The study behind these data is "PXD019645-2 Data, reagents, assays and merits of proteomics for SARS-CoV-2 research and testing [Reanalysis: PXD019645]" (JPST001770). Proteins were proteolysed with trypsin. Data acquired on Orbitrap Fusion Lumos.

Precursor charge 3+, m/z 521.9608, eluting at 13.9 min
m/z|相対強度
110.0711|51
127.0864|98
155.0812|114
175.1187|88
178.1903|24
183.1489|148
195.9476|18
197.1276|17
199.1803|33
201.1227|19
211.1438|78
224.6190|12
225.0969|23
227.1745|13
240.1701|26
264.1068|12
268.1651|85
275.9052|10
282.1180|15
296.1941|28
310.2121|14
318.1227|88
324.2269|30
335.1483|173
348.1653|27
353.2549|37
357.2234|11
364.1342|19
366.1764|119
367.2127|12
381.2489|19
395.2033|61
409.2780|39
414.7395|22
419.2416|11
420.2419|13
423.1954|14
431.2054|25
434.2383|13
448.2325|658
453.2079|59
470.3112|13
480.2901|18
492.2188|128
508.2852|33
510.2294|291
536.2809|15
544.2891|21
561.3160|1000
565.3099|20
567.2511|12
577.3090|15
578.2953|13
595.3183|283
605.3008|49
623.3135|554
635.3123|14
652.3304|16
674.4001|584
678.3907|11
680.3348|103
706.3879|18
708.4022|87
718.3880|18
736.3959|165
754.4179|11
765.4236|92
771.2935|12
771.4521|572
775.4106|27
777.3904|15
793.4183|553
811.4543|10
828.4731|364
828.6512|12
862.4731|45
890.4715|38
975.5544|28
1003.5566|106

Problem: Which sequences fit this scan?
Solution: DIHSGLIGPLLIC(+57.02)R (0.90); or DLHSGLIGPILIC(+57.02)R (0.10)
I/L variants: identical fragment masses.

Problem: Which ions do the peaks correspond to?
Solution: y4+ at 561.3160, y3+ at 448.2325, y5+ at 674.4001, y6+ at 771.4521, b6+ at 623.3135, b8+ at 793.4183, y7+ at 828.4731, b5+ at 510.2294, a6+ at 595.3183, y2+ at 335.1483, b7+ at 736.3959, internal PL-CO at 183.1489, b5-H2O+ at 492.2188, b3+ at 366.1764, internal GP at 155.0812, b10+ at 1003.5566, internal GP-CO at 127.0864, a8+ at 765.4236, y1+ at 175.1187, y2-NH3+ at 318.1227, a7+ at 708.4022, internal IGP at 268.1651, internal PL at 211.1438, internal IHSG at 395.2033, b4+ at 453.2079, imm H at 110.0711, b6-H2O+ at 605.3008, a9+ at 862.4731, b9+ at 890.4715, internal LI-CO at 199.1803, internal PLL at 324.2269, a10+ at 975.5544, b8-H2O+ at 775.4106, b3-H2O+ at 348.1653, y3-NH3+ at 431.2054, internal HS at 225.0969, y7++ at 414.7395, y4-NH3+ at 544.2891, internal LIGP at 381.2489, a2+ at 201.1227, b7-H2O+ at 718.3880, internal HSG at 282.1180, internal LI at 227.1745, internal HSG-H2O at 264.1068, y3++ at 224.6190, y7-NH3+ at 811.4543

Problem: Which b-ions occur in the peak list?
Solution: b3, b4, b5, b6, b7, b8, b9 and b10.

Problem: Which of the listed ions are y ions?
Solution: y1, y2, y3, y4, y5, y6 and y7.